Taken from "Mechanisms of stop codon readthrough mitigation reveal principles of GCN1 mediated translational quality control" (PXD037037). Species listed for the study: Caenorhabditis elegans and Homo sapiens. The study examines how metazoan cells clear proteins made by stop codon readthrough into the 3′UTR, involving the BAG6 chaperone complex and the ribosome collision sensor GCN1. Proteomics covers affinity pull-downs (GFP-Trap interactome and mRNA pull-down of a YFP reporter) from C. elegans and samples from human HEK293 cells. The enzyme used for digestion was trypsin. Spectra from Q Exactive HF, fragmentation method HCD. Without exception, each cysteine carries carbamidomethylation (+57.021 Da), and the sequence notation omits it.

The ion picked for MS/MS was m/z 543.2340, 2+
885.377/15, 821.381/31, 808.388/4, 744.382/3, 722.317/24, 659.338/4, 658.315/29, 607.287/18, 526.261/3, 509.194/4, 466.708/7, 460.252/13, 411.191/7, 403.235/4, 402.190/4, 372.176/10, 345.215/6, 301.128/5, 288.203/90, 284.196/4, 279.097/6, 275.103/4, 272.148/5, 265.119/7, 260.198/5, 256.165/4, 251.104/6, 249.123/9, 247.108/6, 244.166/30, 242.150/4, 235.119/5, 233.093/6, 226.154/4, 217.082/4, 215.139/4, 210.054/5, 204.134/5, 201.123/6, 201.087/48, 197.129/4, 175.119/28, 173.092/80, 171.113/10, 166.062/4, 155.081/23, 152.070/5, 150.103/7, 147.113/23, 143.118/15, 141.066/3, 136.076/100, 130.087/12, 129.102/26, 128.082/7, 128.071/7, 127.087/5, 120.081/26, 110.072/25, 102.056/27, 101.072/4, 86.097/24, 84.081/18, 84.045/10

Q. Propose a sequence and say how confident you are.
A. AEYDM[Oxidation]GDIR
Match confidence: 99%
Could also be: none close

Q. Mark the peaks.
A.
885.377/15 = y7, 821.381/31 = y7-CH4SO, 808.388/4 = unknown, 744.382/3 = unknown, 722.317/24 = y6, 659.338/4 = unknown, 658.315/29 = y6-CH4SO, 607.287/18 = y5, 526.261/3 = unknown, 509.194/4 = unknown, 466.708/7 = unknown, 460.252/13 = y4, 411.191/7 = unknown, 403.235/4 = unknown, 402.190/4 = unknown, 372.176/10 = unknown, 345.215/6 = unknown, 301.128/5 = unknown, 288.203/90 = y2, 284.196/4 = unknown, 279.097/6 = int(YD), 275.103/4 = unknown, 272.148/5 = unknown, 265.119/7 = unknown, 260.198/5 = unknown, 256.165/4 = unknown, 251.104/6 = int(YD-CO), 249.123/9 = unknown, 247.108/6 = unknown, 244.166/30 = unknown, 242.150/4 = unknown, 235.119/5 = unknown, 233.093/6 = unknown, 226.154/4 = unknown, 217.082/4 = unknown, 215.139/4 = unknown, 210.054/5 = unknown, 204.134/5 = unknown, 201.123/6 = unknown, 201.087/48 = b2, 197.129/4 = unknown, 175.119/28 = y1, 173.092/80 = a2, 171.113/10 = unknown, 166.062/4 = unknown, 155.081/23 = unknown, 152.070/5 = unknown, 150.103/7 = unknown, 147.113/23 = unknown, 143.118/15 = unknown, 141.066/3 = unknown, 136.076/100 = Imm-Y, 130.087/12 = unknown, 129.102/26 = unknown, 128.082/7 = unknown, 128.071/7 = unknown, 127.087/5 = unknown, 120.081/26 = unknown, 110.072/25 = unknown, 102.056/27 = Imm-E, 101.072/4 = unknown, 86.097/24 = Imm-L/I, 84.081/18 = unknown, 84.045/10 = Imm-E-H2O

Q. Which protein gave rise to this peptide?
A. Annexin (nex-2, Q27512, Caenorhabditis elegans), residues 453 to 461.